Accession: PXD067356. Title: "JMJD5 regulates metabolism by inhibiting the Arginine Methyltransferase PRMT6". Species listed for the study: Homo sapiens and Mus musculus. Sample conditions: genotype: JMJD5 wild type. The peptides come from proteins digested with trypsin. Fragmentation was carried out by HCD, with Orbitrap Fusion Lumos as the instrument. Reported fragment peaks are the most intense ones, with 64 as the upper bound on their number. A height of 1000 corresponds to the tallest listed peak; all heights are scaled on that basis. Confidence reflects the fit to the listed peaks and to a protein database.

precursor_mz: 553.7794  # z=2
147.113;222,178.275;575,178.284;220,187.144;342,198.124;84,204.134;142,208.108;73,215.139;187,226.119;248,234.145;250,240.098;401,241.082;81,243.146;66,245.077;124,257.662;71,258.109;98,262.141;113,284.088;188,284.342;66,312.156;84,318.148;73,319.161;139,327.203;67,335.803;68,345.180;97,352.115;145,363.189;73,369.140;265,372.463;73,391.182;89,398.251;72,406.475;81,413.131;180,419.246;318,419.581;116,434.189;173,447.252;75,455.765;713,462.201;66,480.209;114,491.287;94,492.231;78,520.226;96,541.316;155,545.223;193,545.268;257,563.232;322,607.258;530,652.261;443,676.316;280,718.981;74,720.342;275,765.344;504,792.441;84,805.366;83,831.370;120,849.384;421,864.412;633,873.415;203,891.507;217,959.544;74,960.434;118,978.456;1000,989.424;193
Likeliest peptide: KNVIC(+57.02)EESK
Assignment confidence: 0.99
Alternative assignments: -
Elemental formula: C45H79N13O17S
Mass error: +0.4 ppm
Bonds covered: 8 of 8
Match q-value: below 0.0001
Protein: Terminal uridylyltransferase 4 (TUT4, Q5TAX3)
Location: 16-24
Taxon: Homo sapiens
Neutral mass: 1105.544 Da
Stretches of unproven order: none
What each peak is:
147.113;222 y1,178.275;575 n/a,178.284;220 n/a,187.144;342 n/a,198.124;84 n/a,204.134;142 n/a,208.108;73 n/a,215.139;187 n/a,226.119;248 b2-NH3,234.145;250 y2,240.098;401 n/a,241.082;81 n/a,243.146;66 b2,245.077;124 n/a,257.662;71 n/a,258.109;98 n/a,262.141;113 n/a,284.088;188 n/a,284.342;66 n/a,312.156;84 n/a,318.148;73 n/a,319.161;139 n/a,327.203;67 int NVI,335.803;68 n/a,345.180;97 y3-H2O,352.115;145 n/a,363.189;73 y3,369.140;265 n/a,372.463;73 n/a,391.182;89 n/a,398.251;72 n/a,406.475;81 n/a,413.131;180 n/a,419.246;318 n/a,419.581;116 n/a,434.189;173 n/a,447.252;75 n/a,455.765;713 n/a,462.201;66 n/a,480.209;114 n/a,491.287;94 n/a,492.231;78 y4,520.226;96 n/a,541.316;155 n/a,545.223;193 n/a,545.268;257 precursor-NH3^2,563.232;322 n/a,607.258;530 n/a,652.261;443 y5,676.316;280 n/a,718.981;74 n/a,720.342;275 n/a,765.344;504 y6,792.441;84 n/a,805.366;83 n/a,831.370;120 n/a,849.384;421 n/a,864.412;633 y7,873.415;203 b7,891.507;217 n/a,959.544;74 n/a,960.434;118 n/a,978.456;1000 y8,989.424;193 n/a